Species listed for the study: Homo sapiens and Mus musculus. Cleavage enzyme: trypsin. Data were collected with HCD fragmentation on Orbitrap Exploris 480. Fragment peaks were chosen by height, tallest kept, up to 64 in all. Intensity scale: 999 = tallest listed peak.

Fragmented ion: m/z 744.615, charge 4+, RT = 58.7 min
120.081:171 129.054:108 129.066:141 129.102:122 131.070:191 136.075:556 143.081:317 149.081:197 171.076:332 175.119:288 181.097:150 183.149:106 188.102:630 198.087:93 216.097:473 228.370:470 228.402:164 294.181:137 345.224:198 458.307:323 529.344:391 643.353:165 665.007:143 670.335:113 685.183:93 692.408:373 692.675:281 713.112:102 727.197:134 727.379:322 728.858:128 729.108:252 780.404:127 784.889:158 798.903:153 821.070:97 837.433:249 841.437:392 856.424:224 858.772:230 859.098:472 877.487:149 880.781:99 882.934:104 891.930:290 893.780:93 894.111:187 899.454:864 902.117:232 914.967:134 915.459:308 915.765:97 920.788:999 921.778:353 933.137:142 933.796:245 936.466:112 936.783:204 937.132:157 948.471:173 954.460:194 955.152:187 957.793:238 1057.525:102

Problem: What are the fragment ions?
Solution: imm. F (120.081) | imm. Y (136.075) | y_1 (175.119) | a_2 (188.102) | b_2-H2O (198.087) | b_2 (216.097) | y_3 (345.224) | y_4 (458.307) | y_5 (529.344) | y_6 (692.408) | y_12²⁺ (727.379) | y_13²⁺ (784.889) | y_20³⁺ (821.070) | y_14²⁺ (841.437) | y_21³⁺ (858.772) | y_8 (877.487) | y_15²⁺ (914.967) | y_23³⁺ (920.788)

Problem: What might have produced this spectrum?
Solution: NTGEIRTM(ox)NNFLDREQYGQYALAVR (near certain)

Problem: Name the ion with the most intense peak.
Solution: Assignment for m/z 920.788: y_23³⁺, i.e. the last 23 residues (GEIRTMNNFLDREQYGQYALAVR), charge 3+.

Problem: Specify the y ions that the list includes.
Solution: y1, y3, y4, y5, y6, y8, y12, y13, y14, y15, y20, y21 and y23.

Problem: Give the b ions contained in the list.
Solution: b2.